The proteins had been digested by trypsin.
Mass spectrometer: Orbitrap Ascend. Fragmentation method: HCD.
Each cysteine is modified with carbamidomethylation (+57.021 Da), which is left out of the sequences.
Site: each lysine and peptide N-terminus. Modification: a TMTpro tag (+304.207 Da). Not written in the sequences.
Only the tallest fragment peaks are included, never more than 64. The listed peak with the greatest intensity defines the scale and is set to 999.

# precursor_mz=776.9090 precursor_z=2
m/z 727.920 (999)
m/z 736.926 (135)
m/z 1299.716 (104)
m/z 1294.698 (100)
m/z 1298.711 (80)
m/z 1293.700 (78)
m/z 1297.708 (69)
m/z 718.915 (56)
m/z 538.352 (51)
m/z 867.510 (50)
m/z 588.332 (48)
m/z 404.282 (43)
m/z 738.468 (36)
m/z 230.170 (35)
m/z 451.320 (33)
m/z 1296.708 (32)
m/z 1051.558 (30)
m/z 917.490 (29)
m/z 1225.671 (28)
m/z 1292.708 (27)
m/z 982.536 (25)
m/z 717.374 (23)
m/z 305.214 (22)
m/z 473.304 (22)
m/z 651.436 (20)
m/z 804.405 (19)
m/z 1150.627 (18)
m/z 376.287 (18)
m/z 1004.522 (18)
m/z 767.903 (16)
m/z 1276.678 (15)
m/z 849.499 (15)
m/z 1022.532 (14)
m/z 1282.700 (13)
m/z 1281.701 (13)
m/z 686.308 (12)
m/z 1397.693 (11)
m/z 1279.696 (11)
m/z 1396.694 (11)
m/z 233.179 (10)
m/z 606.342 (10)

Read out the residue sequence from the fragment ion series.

The precursor at m/z 776.9090, charge 2+, has a neutral mass of 1551.803 Da.

y ladder as read from the C-terminus, with water plus a proton (19.018) as the base:
y1 451.320: +432.302 = K(+304.21)
y2 538.352: +87.032 = S
y3 651.436: +113.084 = L/I
y4 738.468: +87.032 = S
y5 867.510: +129.042 = E
y6 982.536: +115.026 = D
Beyond the last y ion, up to the whole peptide (MH+): 570.27 = unidentified residues

We read the b series from the N-terminus, starting from a proton (1.007):
b1 404.282: +403.275 = V with the terminal +304.21
b 686.308: +282.026 = unidentified residues

Between the cleavages of b 404.282 and y 982.536, by the precursor mass: 167.00 = S(+79.97)

The peptide matched here is VS(ph)DESLSK; its mass is calculated as 1551.804 Da. Telling L from I takes more than these masses.

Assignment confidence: confident, 99%
Labelled peaks:
  727.92 parent-H3PO4++
  538.35 y2
  867.51 y5
  588.33 b3-H3PO4
  404.28 b1
  738.47 y4
  451.32 y1
  1051.56 y7-H3PO4
  917.49 b6-H3PO4
  982.54 y6
  717.37 b4-H3PO4
  305.21 tag ion
  473.30 b2-H3PO4
  651.44 y3
  804.41 b5-H3PO4
  376.29 a1
  1004.52 b7-H3PO4
  767.90 parent-H2O++
  849.50 y5-H2O
  686.31 b3